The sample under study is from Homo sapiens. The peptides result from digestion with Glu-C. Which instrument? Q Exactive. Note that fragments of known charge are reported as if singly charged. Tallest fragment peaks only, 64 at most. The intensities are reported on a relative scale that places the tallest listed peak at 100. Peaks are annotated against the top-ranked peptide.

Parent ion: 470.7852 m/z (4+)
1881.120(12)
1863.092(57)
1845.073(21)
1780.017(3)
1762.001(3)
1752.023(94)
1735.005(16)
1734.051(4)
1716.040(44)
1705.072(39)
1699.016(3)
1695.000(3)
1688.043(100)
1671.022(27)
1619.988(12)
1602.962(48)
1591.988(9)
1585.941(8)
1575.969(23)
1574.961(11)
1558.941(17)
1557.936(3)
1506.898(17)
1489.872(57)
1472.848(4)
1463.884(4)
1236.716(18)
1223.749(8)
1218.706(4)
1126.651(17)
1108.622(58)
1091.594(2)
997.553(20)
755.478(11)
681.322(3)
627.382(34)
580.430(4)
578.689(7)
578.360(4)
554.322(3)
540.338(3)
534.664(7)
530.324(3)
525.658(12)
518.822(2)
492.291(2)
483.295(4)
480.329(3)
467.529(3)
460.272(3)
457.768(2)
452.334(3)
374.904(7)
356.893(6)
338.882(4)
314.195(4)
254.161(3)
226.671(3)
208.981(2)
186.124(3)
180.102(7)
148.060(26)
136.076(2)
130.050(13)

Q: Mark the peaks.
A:
y1	148.060
y4	530.324
y5	627.382
y5²⁺	314.195
y6	755.478
y14	1695.000
y15	1752.023
b2	186.124
b13	1506.898
b14	1619.988
b15³⁺	578.360
y1-H2O	130.050
y8-H2O²⁺	483.295
y15-NH3	1735.005
b10-NH3	1108.622
b10-H2O²⁺	554.322
b11-NH3	1236.716
b13-NH3	1489.872
b14-NH3	1602.962
b15-NH3	1716.040
a14	1591.988
internal PR	254.161
internal PRII	480.329

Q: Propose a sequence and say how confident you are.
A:
1. KGNRTARIIDKPRIIE	0.99

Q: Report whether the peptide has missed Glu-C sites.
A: No site was missed.

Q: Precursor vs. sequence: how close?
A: Against the calculated m/z of 470.7852, the error is +0.1 ppm.